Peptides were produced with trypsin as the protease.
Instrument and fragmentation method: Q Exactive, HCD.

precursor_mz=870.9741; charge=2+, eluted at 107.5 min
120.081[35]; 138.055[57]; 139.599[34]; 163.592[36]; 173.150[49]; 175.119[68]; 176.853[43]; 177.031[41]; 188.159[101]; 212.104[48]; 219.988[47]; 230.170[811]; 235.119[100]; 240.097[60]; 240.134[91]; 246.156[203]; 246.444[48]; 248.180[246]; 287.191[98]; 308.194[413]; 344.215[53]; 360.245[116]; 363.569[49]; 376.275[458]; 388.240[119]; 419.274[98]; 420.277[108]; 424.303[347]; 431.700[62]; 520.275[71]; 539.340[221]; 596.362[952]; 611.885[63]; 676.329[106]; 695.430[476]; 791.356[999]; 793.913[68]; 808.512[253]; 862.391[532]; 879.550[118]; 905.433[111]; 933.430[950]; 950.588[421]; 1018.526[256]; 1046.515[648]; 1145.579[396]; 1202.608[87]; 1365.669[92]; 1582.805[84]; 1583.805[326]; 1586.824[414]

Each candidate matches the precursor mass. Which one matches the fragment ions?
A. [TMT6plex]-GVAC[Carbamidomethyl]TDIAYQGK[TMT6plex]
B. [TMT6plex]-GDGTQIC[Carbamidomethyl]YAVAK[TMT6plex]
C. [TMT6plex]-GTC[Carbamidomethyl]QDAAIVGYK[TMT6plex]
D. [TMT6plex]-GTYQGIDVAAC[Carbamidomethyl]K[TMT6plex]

C ([TMT6plex]-GTC[Carbamidomethyl]QDAAIVGYK[TMT6plex]). In terms of matched b and y ions, the counts are 3 for A, 3 for B, 17 for C and 4 for D.

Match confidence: 0.99
Matched peaks: 230.170 tag ion, 287.191 b1, 360.245 a2, 376.275 y1, 388.240 b2, 520.275 a3, 539.340 y2, 596.362 y3, 676.329 b4, 695.430 y4, 791.356 b5, 808.512 y5, 862.391 b6, 879.550 y6, 905.433 a7, 933.430 b7, 950.588 y7, 1018.526 a8, 1046.515 b8, 1145.579 b9, 1202.608 b10, 1365.669 b11